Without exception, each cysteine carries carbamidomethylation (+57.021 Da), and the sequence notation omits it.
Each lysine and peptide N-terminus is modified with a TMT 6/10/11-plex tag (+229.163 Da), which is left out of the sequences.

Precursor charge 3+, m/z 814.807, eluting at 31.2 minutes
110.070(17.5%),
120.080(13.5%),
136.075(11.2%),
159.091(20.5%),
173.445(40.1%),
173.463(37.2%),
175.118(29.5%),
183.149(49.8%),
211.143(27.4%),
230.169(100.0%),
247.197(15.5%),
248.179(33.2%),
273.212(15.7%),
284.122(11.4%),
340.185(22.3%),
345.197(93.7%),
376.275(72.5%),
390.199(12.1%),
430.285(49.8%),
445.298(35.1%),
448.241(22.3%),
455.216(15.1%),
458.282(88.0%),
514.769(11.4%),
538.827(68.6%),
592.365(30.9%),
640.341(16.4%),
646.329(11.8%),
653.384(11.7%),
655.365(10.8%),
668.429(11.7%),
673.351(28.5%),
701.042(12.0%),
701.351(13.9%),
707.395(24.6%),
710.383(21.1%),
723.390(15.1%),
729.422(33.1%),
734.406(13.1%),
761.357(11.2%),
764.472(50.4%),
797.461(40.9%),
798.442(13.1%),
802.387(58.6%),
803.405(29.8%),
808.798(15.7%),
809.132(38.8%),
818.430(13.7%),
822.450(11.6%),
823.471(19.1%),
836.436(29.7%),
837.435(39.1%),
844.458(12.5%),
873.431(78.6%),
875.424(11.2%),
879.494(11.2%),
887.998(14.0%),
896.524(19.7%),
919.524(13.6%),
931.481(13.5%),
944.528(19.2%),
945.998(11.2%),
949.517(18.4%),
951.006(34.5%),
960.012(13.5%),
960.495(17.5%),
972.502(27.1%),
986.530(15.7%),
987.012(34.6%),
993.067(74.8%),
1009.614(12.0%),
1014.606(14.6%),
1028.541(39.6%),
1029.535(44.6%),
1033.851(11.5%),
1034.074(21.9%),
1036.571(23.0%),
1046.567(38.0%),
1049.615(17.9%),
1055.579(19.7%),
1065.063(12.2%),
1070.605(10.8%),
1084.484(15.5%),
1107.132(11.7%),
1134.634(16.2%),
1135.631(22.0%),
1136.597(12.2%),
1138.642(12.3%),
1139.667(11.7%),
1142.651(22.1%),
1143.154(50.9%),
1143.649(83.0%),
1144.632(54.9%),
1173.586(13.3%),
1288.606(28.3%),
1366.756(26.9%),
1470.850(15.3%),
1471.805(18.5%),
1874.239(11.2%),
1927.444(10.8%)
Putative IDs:
- DIPIEVLELDNKNDK	0.99
Modified residues: only the fixed ones
Chemical formula: C100[13C]12H187N22[15N]3O34
Monoisotopic mass: 2441.3986 Da
Matched intensity: 32%
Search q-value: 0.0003
Precursor neutral mass: 2441.399 Da
Marked peaks: 230.169 [tag ion], 340.185 [internal PIE], 345.197 [b1], 376.275 [y1], 430.285 [a2], 458.282 [b2], 538.827 [y5++], 668.429 [b4], 797.461 [b5], 808.798 [p-H2O+++], 809.132 [p-NH3+++], 823.471 [y10++], 879.494 [y11-NH3++], 887.998 [y11++], 896.524 [b6], 919.524 [b12++], 944.528 [y12++], 993.067 [y13++], 1009.614 [b7], 1034.074 [b14++], 1049.615 [y14++], 1138.642 [b8], 1366.756 [b10]

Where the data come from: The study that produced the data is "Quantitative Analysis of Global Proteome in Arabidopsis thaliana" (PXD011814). Sample origin: Arabidopsis thaliana. Sample conditions: material: seedling. Proteins were subjected to digestion with trypsin. The spectra come from Q Exactive, and fragmentation was by HCD.